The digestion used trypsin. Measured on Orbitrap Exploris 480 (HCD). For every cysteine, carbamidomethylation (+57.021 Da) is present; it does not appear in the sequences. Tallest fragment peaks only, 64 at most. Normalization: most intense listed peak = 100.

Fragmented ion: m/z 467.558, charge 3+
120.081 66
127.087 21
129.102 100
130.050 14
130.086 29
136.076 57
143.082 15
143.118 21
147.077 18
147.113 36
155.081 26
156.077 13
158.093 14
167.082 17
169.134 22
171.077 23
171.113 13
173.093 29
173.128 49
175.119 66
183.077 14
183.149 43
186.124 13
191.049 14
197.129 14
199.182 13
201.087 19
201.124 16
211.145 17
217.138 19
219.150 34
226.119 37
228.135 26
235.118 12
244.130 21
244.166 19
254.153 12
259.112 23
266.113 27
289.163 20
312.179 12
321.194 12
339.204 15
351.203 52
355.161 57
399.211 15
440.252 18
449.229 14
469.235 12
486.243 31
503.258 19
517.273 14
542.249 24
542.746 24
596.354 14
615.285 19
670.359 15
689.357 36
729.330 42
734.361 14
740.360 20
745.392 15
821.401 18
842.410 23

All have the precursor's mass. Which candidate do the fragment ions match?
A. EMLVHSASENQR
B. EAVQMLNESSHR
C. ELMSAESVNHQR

EAVQMLNESSHR, candidate B. Matched b and y fragment ions: 1 for A, 8 for B and 1 for C.

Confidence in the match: 99%
Labelled peaks:
y1	175.12
y2	312.18
y3	399.21
y4	486.24
y5	615.29
y6	729.33
y7	842.41
b2	201.09
y1-NH3	158.09
y9-NH3^2+	542.75
b2-H2O	183.08
a2	173.09